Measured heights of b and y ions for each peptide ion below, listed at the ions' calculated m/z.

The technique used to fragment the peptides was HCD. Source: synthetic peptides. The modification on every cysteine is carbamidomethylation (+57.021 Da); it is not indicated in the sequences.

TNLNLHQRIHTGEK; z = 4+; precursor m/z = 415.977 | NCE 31
147.113 (380) <y1+>
216.098 (316) <b2+>
217.616 (19) <y4++>
276.155 (46) <y2+>
286.145 (27) <y5++>
329.182 (17) <b3+>
333.177 (212) <y3+>
347.188 (36) <b6++>
369.200 (208) <y9+++>
406.895 (175) <y10+++>
420.738 (108) <y7++>
434.225 (359) <y4+>
443.225 (12) <b4+>
444.909 (235) <y11+++>
482.604 (415) <y12+++>
484.767 (529) <y8++>
520.618 (88) <y13+++>
553.297 (999) <y9++>
571.283 (135) <y5+>
609.839 (581) <y10++>
614.339 (11) <b10++>
666.860 (774) <y11++>
684.367 (50) <y6+>
693.368 (35) <b6+>
693.373 (35) <b12++>
723.402 (85) <y12++>
840.469 (66) <y7+>
968.527 (71) <y8+>
1105.586 (33) <y9+>

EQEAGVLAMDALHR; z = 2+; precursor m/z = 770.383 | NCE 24
175.119 (213) <y1+>
258.108 (225) <b2+>
312.178 (171) <y2+>
387.151 (150) <b3+>
496.299 (159) <y4+>
577.311 (118) <y11++>
611.326 (226) <y5+>
614.278 (160) <b6+>
641.832 (154) <y12++>
727.362 (68) <b7+>
742.366 (350) <y6+>
813.404 (591) <y7+>
926.488 (999) <y8+>
1025.556 (207) <y9+>
1082.578 (477) <y10+>
1153.615 (323) <y11+>
1282.657 (244) <y12+>
1365.647 (81) <b13+>

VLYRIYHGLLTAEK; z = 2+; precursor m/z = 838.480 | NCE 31
147.113 (311) <y1+>
213.160 (63) <b2+>
276.155 (264) <y2+>
347.193 (448) <y3+>
448.240 (694) <y4+>
473.269 (122) <b7++>
501.780 (888) <b8++>
532.324 (190) <b4+>
558.322 (954) <b9++>
561.324 (343) <y5+>
614.864 (646) <b10++>
645.408 (102) <b5+>
665.388 (468) <b11++>
674.408 (104) <y6+>
700.906 (467) <b12++>
731.430 (367) <y7+>
765.427 (999) <b13++>
788.946 (70) <y13++>
808.472 (355) <b6+>
868.489 (209) <y8+>
945.531 (603) <b7+>
1002.552 (190) <b8+>
1031.552 (97) <y9+>
1115.636 (406) <b9+>
1144.636 (56) <y10+>
1228.720 (502) <b10+>
1300.737 (29) <y11+>
1329.768 (174) <b11+>
1400.805 (171) <b12+>
1529.848 (153) <b13+>

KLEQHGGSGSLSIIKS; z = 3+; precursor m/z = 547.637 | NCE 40
106.050 (85) <y1+>
234.145 (999) <y2+>
242.186 (369) <b2+>
318.677 (101) <b5++>
347.229 (100) <y3+>
371.229 (57) <b3+>
375.698 (62) <b7++>
419.214 (98) <b8++>
447.725 (94) <b9++>
491.241 (546) <b10++>
499.287 (50) <b4+>
547.345 (93) <y5+>
547.783 (252) <b11++>
591.299 (379) <b12++>
636.346 (175) <b5+>
647.841 (55) <b13++>
693.368 (53) <b6+>
750.389 (46) <b7+>
837.421 (54) <b8+>
894.443 (86) <b9+>
981.475 (181) <b10+>
1005.557 (62) <y11+>
1094.559 (66) <b11+>
1181.591 (225) <b12+>

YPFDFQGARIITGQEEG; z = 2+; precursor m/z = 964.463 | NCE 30
205.082 (98) <y2+>
261.123 (928) <b2+>
334.124 (278) <y3+>
408.192 (216) <b3+>
462.183 (47) <y4+>
519.205 (154) <y5+>
523.219 (723) <b4+>
598.298 (70) <b10++>
620.252 (366) <y6+>
654.840 (93) <b11++>
670.287 (174) <b5+>
705.364 (128) <b12++>
733.336 (94) <y7+>
733.875 (60) <b13++>
797.904 (242) <b14++>
846.420 (87) <y8+>
862.426 (313) <b15++>
882.931 (274) <y16++>
926.947 (177) <b16++>
1002.521 (228) <y9+>
1073.559 (215) <y10+>
1082.505 (225) <b9+>
1130.580 (999) <y11+>
1195.589 (150) <b10+>
1258.639 (536) <y12+>
1308.674 (563) <b11+>
1405.707 (525) <y13+>
1409.721 (221) <b12+>
1466.743 (110) <b13+>
1520.734 (390) <y14+>
1594.801 (123) <b14+>
1667.802 (230) <y15+>

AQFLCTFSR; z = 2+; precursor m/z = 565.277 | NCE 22
175.119 (15) <y1+>
200.103 (618) <b2+>
262.151 (41) <y2+>
335.652 (5) <y5++>
347.171 (226) <b3+>
392.195 (4) <y6++>
409.219 (42) <y3+>
460.255 (75) <b4+>
465.729 (133) <y7++>
510.267 (108) <y4+>
529.758 (61) <y8++>
620.286 (22) <b5+>
670.298 (379) <y5+>
721.334 (12) <b6+>
783.382 (338) <y6+>
868.402 (22) <b7+>
930.450 (999) <y7+>

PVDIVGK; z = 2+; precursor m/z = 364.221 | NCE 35
147.113 (345) <y1+>
197.128 (171) <b2+>
204.134 (999) <y2+>
303.203 (577) <y3+>
312.155 (585) <b3+>
416.287 (158) <y4+>
425.239 (167) <b4+>
524.308 (8) <b5+>
531.314 (353) <y5+>
630.382 (280) <y6+>

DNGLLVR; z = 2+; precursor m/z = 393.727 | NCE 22
175.119 (137) <y1+>
230.077 (224) <b2+>
274.187 (267) <y2+>
287.099 (198) <b3+>
336.214 (18) <y6++>
387.271 (999) <y3+>
400.183 (34) <b4+>
500.355 (167) <y4+>
513.267 (5) <b5+>
557.377 (735) <y5+>

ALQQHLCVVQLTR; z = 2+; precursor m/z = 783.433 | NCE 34
175.119 (340) <y1+>
185.128 (202) <b2+>
276.167 (73) <y2+>
313.187 (174) <b3+>
517.309 (91) <y4+>
563.313 (265) <y9++>
578.305 (98) <b5+>
616.378 (179) <y5+>
691.389 (183) <b6+>
715.446 (97) <y6+>
875.477 (999) <y7+>
988.561 (927) <y8+>
1125.620 (659) <y9+>
1253.678 (299) <y10+>

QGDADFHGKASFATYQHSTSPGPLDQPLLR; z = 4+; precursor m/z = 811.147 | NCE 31
175.119 (318) <y1+>
186.087 (49) <b2+>
249.674 (122) <y4++>
288.203 (85) <y2+>
301.114 (46) <b3+>
401.287 (79) <y3+>
476.285 (437) <y8++>
487.178 (29) <b5+>
498.340 (965) <y4+>
504.795 (55) <y9++>
553.322 (395) <y10++>
596.838 (50) <y11++>
626.398 (999) <y5+>
717.326 (35) <b14++>
741.425 (823) <y6+>
759.407 (87) <y14++>
798.857 (78) <b15++>
828.327 (55) <b8+>
951.562 (362) <y8+>
955.492 (100) <y17++>
985.462 (44) <b28+++>
991.010 (79) <y18++>
1019.500 (56) <y28+++>
1027.459 (49) <b10+>
1064.545 (43) <y19++>
1105.636 (764) <y10+>
1108.061 (47) <y20++>
1143.579 (70) <y21++>
1146.009 (46) <b22++>
1192.668 (236) <y11+>
1293.716 (177) <y12+>
1380.748 (195) <y13+>
1517.807 (54) <y14+>

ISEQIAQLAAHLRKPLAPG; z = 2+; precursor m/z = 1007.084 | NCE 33
173.092 (569) <y2+>
201.123 (220) <b2+>
244.129 (247) <y3+>
330.166 (112) <b3+>
454.266 (176) <y5+>
458.225 (938) <b4+>
571.309 (250) <b5+>
642.346 (236) <b6+>
721.933 (112) <y14++>
738.462 (271) <y7+>
770.404 (183) <b7+>
828.981 (90) <b15++>
851.546 (348) <y8+>
883.488 (98) <b8+>
885.523 (175) <b16++>
921.041 (478) <b17++>
950.542 (100) <y18++>
988.605 (509) <y9+>
1059.642 (632) <y10+>
1130.679 (999) <y11+>
1162.621 (97) <b11+>
1243.763 (671) <y12+>
1371.822 (466) <y13+>
1442.859 (984) <y14+>
1555.943 (129) <y15+>
1559.902 (214) <b14+>

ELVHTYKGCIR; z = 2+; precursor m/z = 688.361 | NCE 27
175.119 (95) <y1+>
243.134 (185) <b2+>
479.261 (168) <b4+>
505.255 (247) <y4+>
517.764 (999) <y8++>
567.298 (457) <y9++>
580.309 (146) <b5+>
633.350 (167) <y5+>
743.372 (44) <b6+>
796.413 (405) <y6+>
871.467 (34) <b7+>
897.461 (597) <y7+>
1034.520 (254) <y8+>
1088.519 (31) <b9+>
1133.588 (51) <y9+>
1201.603 (40) <b10+>

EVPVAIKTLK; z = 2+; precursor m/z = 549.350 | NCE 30
147.113 (28) <y1+>
229.118 (67) <b2+>
260.197 (8) <y2+>
326.171 (6) <b3+>
337.234 (4) <y6++>
361.245 (21) <y3+>
386.768 (16) <y7++>
425.239 (1) <b4+>
435.295 (999) <y8++>
484.829 (14) <y9++>
489.340 (35) <y4+>
496.277 (4) <b5+>
602.424 (46) <y5+>
673.461 (240) <y6+>
772.529 (74) <y7+>
869.582 (266) <y8+>